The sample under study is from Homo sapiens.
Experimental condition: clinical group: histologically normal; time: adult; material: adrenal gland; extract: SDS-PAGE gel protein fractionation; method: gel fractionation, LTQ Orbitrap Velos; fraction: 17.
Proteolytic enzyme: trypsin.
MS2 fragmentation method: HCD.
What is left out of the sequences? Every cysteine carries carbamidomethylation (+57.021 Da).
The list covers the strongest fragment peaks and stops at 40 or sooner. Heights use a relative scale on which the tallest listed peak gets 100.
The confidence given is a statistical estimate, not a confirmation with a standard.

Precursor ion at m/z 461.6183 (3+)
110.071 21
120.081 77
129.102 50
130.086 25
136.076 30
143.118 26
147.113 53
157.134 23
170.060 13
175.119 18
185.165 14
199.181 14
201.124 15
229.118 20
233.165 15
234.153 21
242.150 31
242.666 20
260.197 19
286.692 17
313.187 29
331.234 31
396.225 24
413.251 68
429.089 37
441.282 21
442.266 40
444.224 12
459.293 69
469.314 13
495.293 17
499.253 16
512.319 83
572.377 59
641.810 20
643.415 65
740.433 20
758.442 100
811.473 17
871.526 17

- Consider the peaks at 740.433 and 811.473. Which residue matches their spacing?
  The observed gap, 71.040, agrees with the residue mass of alanine (A), 71.037.

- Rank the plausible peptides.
  (+43.01)-LQKVLDALQAIK
Confidence: near certain

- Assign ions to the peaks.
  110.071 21 unknown
120.081 77 unknown
129.102 50 a1
130.086 25 y1-NH3
136.076 30 unknown
143.118 26 unknown
147.113 53 y1
157.134 23 unknown
170.060 13 unknown
175.119 18 unknown
185.165 14 unknown
199.181 14 unknown
201.124 15 internal LD-CO
229.118 20 internal LD
233.165 15 unknown
234.153 21 unknown
242.150 31 internal LQ
242.666 20 unknown
260.197 19 y2
286.692 17 y5++
313.187 29 internal ALQ
331.234 31 y3
396.225 24 b3-NH3
413.251 68 b3
429.089 37 unknown
441.282 21 y4-H2O
442.266 40 y4-NH3
444.224 12 unknown
459.293 69 y4
469.314 13 internal QKVL
495.293 17 b4-NH3
499.253 16 unknown
512.319 83 b4
572.377 59 y5
641.810 20 unknown
643.415 65 y6
740.433 20 b6
758.442 100 y7
811.473 17 b7
871.526 17 y8

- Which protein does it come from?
  Carbonic anhydrase 1 (CA1, P00915), residues 158 to 169.